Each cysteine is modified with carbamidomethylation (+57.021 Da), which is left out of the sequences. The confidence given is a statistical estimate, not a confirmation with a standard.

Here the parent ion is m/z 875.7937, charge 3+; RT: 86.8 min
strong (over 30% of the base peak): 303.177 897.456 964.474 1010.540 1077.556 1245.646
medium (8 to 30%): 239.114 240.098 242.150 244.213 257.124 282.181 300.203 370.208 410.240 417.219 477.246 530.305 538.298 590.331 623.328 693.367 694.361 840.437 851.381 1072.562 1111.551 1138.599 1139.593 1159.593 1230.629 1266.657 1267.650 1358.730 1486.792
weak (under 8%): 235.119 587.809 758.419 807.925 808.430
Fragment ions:
303.177  y2
417.219  y3
530.305  y4
693.367  y5
840.437  y6
897.456  y7
1010.540  y8
1139.593  y9
1267.650  y10
851.381  b8
964.474  b9
1077.556  b10
587.809  b11(2+)
1245.646  b12
623.328  b12(2+)
1358.730  b13
1486.792  b14
235.119  internal PH
242.150  internal LQ
282.181  internal LPA
410.240  internal PALQ
477.246  internal LEPH
590.331  internal PHEIL
Best candidate: SGTLEPHEILPALQQ[Deamidated]LGFYINQR
Estimated confidence: 65%
Not ruled out: SGTLEPHEILPALQQLGFYINQR selected as M+1 (15%); SGTLEPHEILPALQ[Deamidated]QLGFYINQR (15%)
Organism: Entamoeba histolytica
Observed mass: 2624.359 Da

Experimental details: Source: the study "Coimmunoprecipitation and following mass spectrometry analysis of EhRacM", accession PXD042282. Source species: Entamoeba histolytica HM-1:IMSS. Experimental condition: strain: HM-1:IMSS; material: trophozoites; genotype: empty vector (pEhEx-HA mock); treatment: DSP crosslinking; medium: BIS medium; extract: anti-HA co-immunoprecipitation eluate. Proteolytic enzyme: trypsin. Instrument = Orbitrap Fusion Lumos.